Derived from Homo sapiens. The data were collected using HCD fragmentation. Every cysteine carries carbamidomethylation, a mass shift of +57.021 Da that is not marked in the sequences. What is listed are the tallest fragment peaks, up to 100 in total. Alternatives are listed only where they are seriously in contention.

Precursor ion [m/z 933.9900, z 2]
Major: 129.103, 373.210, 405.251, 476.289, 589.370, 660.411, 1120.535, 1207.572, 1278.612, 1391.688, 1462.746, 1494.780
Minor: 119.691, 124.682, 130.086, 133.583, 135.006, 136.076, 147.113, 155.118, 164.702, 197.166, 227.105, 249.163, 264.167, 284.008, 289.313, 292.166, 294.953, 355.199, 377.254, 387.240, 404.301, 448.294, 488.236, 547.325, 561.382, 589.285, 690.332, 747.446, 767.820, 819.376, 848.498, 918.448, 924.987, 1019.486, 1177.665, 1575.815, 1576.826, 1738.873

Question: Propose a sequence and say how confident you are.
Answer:
1) KYIAIASTTVETTDPEK 99%

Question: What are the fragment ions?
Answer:
129.10  y1-H2O
130.09  y1-NH3
136.08  immonium Y
147.11  y1
227.11  internal-PE
264.17  a2
292.17  b2
355.20  y3-H2O
373.21  y3
377.25  a3
387.24  b3-H2O
405.25  b3
448.29  a4
476.29  b4
488.24  y4
561.38  a5
589.29  y5
589.37  b5
660.41  b6
690.33  y6
747.45  b7
819.38  y7
848.50  b8
918.45  y8
924.99  parent-H2O++
1019.49  y9
1120.54  y10
1177.67  b11
1207.57  y11
1278.61  y12
1391.69  y13
1462.75  y14
1494.78  b14
1575.82  y15
1576.83  y15 isotope
1738.87  y16